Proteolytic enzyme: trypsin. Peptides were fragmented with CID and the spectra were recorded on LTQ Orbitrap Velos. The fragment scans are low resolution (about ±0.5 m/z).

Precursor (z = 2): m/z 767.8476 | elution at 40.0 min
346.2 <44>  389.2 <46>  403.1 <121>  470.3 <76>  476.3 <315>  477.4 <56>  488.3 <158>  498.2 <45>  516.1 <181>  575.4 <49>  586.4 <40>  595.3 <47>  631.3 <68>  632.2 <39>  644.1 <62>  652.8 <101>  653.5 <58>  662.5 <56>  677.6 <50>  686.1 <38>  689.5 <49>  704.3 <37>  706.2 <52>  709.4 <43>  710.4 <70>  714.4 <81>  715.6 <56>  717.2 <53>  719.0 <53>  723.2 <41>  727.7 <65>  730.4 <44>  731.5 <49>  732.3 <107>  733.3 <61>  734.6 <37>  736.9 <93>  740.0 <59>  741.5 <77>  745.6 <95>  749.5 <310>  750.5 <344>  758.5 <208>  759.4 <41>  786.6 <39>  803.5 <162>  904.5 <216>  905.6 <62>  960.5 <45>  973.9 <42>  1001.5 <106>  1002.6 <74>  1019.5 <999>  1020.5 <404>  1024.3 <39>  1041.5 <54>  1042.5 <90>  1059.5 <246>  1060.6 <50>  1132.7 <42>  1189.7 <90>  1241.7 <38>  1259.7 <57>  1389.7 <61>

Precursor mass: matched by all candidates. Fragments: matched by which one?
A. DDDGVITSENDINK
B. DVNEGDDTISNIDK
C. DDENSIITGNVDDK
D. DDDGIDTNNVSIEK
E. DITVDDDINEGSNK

Answer: D (DDDGIDTNNVSIEK). In terms of matched b and y ions, the counts are 9 for A, 5 for B, 4 for C, 20 for D and 3 for E.

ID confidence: 99%
Assigned peaks: 346.2 b3, 389.2 y3, 403.1 b4, 476.3 y4, 477.4 y4 M+1, 488.3 a5, 498.2 b5-H2O, 516.1 b5, 575.4 y5, 631.3 b6, 652.8 y12++, 689.5 y6, 704.3 a7, 710.4 y13++, 714.4 b7-H2O, 732.3 b7, 733.3 b7 M+1, 803.5 y7, 904.5 y8, 905.6 y8 M+1, 960.5 b9, 1001.5 y9-H2O, 1002.6 y9-H2O M+1, 1019.5 y9, 1020.5 y9 M+1, 1041.5 b10-H2O, 1042.5 b10-NH3, 1059.5 b10, 1060.6 b10 M+1, 1132.7 y10, 1189.7 y11, 1259.7 b12